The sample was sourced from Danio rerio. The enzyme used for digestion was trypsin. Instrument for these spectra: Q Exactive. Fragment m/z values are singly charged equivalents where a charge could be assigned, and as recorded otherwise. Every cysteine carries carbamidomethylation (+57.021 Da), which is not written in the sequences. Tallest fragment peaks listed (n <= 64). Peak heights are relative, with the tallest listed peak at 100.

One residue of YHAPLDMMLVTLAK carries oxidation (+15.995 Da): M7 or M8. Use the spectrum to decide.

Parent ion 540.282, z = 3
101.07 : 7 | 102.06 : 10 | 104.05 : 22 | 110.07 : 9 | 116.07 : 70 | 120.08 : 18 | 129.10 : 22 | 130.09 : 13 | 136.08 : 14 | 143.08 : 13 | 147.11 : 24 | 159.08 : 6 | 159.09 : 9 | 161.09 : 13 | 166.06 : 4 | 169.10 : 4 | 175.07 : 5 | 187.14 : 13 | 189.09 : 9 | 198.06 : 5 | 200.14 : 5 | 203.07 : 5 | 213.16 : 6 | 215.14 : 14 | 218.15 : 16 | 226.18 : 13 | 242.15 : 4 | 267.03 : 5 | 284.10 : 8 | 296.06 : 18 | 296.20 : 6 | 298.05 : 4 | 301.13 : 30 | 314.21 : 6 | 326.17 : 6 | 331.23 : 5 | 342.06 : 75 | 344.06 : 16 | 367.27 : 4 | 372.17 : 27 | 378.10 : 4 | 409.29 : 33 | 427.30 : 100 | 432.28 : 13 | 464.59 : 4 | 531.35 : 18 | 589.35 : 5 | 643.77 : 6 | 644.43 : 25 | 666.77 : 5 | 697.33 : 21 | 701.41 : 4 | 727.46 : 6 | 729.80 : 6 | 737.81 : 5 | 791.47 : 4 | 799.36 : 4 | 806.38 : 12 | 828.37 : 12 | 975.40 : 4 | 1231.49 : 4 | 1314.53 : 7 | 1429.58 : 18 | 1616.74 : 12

Ion evidence (y7 at 791.47 and b7 at 828.37) fits M8, not M7. YHAPLDMM[Oxidation]LVTLAK, with M8 as the site.

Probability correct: 0.99
Explained peaks: 301.13 = b2; 372.17 = b3; 644.43 = y6; 147.11 = y1; 104.05 = Imm-M; 129.10 = y1-H2O; 697.33 = b6; 531.35 = y5; 218.15 = y2; 136.08 = Imm-Y; 432.28 = y4; 130.09 = y1-NH3; 828.37 = b7; 110.07 = Imm-H; 326.17 = int(PLD); 314.21 = y3-NH3; 200.14 = y2-H2O; 331.23 = y3; 791.47 = y7; 975.40 = b8